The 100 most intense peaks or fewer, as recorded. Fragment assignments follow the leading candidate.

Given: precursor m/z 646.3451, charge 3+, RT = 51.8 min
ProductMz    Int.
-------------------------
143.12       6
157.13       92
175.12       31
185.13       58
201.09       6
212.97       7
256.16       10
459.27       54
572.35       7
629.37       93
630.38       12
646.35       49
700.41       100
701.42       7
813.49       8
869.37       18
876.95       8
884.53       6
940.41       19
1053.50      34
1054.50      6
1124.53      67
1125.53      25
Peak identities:
a2: 157.13
y1: 175.12
b2: 185.13
internal-AE: 201.09
b3: 256.16
y4: 459.27
y5: 572.35
y6: 629.37
y6+i: 630.38
y7: 700.41
y7+i: 701.42
y8: 813.49
y17^2: 876.95
y9: 884.53
b10: 1053.50
b10+i: 1054.50
b11: 1124.53
b11+i: 1125.53
Best candidate: ALAENPRDADAIAGLGQVR
Conf.: 75%
Not ruled out: ALAENPRDADALAGLGQVR [25%]

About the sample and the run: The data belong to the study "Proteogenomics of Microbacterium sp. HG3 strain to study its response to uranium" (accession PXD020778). Sample from Microbacterium sp. Digestion: trypsin. The data come from Q Exactive HF.